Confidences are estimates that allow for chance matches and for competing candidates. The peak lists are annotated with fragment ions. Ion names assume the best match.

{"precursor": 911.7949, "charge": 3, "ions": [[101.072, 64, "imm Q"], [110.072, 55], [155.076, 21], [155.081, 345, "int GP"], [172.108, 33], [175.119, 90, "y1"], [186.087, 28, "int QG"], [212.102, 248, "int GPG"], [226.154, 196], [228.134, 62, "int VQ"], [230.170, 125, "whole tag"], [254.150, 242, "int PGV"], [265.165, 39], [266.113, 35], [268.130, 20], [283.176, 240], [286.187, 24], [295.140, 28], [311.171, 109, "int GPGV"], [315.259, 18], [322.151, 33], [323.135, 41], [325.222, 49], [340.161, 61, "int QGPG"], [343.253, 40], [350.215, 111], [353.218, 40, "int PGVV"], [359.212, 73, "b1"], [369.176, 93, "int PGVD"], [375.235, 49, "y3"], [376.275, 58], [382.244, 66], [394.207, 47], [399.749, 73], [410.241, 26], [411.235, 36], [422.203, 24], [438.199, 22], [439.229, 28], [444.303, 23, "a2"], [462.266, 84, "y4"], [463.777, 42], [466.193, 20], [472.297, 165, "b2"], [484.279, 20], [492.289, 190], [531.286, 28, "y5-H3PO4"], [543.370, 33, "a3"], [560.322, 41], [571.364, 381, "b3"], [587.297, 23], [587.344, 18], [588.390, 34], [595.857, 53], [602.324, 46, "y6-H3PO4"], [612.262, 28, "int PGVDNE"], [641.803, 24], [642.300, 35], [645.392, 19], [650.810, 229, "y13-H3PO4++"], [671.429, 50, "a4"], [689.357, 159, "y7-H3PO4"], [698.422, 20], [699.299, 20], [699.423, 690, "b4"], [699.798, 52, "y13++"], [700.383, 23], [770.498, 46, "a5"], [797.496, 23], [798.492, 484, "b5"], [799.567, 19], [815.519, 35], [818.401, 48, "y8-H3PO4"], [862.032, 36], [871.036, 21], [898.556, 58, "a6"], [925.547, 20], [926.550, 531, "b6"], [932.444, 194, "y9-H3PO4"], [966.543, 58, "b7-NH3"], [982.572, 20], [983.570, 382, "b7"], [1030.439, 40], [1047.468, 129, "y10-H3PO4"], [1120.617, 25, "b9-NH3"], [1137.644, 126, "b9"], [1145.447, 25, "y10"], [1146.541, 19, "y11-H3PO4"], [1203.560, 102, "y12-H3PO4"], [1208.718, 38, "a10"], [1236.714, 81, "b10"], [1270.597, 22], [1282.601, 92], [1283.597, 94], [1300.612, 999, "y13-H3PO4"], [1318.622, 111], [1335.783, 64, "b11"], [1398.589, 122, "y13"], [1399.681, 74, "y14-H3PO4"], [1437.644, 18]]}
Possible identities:
1) (tmt)-ELVQVQGPGVVPGVDNESAS(ph)SSIR (high)
2) (tmt)-ELVQVQGPGVVPGVDNES(ph)ASSSIR (very low)
Same sequence; the site is what is uncertain.
Molecular formula: C110[13C]4H191N31[15N]O43P
Mass error: +1.6 ppm
From protein: Proton-activated chloride channel (Pacc1, Q66H28)
Residues: 33-56
Organism: Rattus norvegicus
Stretches of unproven order: P8-G9, P12-V14, D15-S20, S22-I23

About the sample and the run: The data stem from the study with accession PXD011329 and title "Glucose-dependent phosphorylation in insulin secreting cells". The sample under study is from Rattus norvegicus. Experimental condition: strain: INS-1E; material: cell lysate; medium: Krebs-Ringer bicarbonate HEPES buffer; extract: TiO2 phosphopeptide-enriched; multiplexed conditions: high glucose 16.7 mM and low glucose 2.5 mM at 5, 30 and 60 min. The peptides come from proteins digested with trypsin. Instrument of acquisition: LTQ Orbitrap Elite.